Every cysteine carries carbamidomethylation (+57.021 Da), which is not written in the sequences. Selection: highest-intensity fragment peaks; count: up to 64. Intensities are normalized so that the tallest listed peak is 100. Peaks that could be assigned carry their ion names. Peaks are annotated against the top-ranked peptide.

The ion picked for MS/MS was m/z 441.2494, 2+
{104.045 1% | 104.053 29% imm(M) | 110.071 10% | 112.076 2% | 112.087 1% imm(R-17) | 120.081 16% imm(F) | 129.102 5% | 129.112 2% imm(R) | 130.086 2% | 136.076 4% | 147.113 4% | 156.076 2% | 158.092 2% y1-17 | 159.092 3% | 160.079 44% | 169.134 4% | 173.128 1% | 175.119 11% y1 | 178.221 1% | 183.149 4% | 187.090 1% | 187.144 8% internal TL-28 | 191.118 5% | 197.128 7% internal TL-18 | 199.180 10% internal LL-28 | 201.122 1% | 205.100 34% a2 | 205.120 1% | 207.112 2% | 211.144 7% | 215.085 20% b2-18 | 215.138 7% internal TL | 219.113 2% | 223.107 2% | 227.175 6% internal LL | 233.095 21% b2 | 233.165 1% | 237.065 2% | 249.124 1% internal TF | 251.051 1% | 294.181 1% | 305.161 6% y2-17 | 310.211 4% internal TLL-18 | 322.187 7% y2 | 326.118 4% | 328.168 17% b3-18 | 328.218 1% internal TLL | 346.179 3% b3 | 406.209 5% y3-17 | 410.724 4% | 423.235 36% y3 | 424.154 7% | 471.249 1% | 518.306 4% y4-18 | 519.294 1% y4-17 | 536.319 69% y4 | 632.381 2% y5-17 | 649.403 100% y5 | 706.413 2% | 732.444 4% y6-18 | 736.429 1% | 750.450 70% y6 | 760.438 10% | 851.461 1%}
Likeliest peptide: MTLLTFR (confidence 99%)
Elemental formula: C40H68N10O10S | Calculated monoisotopic mass: 880.4841 Da | Explained intensity: 78% | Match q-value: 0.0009 | Measured neutral mass: 880.484 Da

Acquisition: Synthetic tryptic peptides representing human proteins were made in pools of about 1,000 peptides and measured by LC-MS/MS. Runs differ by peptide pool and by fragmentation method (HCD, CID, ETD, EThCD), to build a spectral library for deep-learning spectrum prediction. Peptides were fragmented with HCD and the spectra were recorded on Orbitrap Fusion ETD. The peptides are synthetic standards.